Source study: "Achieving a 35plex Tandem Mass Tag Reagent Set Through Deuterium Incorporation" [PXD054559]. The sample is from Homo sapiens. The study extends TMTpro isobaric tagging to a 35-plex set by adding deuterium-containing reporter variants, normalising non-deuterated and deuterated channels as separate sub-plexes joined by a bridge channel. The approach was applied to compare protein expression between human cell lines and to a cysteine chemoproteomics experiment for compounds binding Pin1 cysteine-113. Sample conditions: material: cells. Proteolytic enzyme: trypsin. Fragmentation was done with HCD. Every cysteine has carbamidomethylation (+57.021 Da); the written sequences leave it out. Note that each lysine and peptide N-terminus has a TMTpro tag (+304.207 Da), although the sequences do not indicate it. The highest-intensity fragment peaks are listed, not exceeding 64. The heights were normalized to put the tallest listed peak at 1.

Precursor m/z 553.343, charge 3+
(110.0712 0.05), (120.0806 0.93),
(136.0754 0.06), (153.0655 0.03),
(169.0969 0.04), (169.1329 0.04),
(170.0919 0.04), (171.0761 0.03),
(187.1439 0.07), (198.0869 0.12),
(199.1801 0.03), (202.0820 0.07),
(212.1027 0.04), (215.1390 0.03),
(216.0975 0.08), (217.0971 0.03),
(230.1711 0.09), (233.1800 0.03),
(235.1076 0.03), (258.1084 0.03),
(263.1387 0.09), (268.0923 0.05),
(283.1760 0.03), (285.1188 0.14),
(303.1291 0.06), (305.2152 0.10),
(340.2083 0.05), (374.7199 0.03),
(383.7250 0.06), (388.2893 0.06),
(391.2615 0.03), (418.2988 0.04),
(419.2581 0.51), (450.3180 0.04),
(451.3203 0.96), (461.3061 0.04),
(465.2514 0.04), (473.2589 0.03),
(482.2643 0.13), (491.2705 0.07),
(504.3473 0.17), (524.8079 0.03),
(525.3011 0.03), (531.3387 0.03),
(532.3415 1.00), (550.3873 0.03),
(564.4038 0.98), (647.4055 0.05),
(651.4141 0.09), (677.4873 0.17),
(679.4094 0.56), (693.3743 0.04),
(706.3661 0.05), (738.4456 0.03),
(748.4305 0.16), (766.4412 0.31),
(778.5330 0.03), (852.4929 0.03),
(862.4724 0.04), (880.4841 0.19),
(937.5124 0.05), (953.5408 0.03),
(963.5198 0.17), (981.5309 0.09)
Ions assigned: y1 +K at 451.3203, y2 +L at 564.4038, y3 +L at 677.4873, y4 +T at 778.5330, b1 +N at 419.2581, b2 +I at 532.3415, b3 +F at 679.4094, b4 +S at 766.4412, b5 +N at 880.4841, b6 +T at 981.5309, b4-H2O at 748.4305, b5-H2O at 862.4724, b6-H2O at 963.5198, a1 at 391.2615, a2 at 504.3473, a3 at 651.4141, a4 at 738.4456, a5 at 852.4929, a6 at 953.5408, internal TL-CO at 187.1439, internal NT-H2O at 198.0869, internal SN at 202.0820, internal TL at 215.1390, internal NT at 216.0975, internal FS-H2O at 217.0971, internal FS at 235.1076, internal SNT-H2O at 285.1188, internal SNT at 303.1291, immonium F at 120.0806, cleaved tag at 305.2152
Candidate: NIFSNTLLK
Chance of being right: 99%
Mods: only the fixed ones; Elemental formula: C64[13C]14H130N14[15N]4O20; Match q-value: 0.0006; Protein match: WD repeat-containing protein 62 (WDR62, O43379); Species: Homo sapiens; Neutral mass: 1657.007 Da; Residues the ladder does not order: none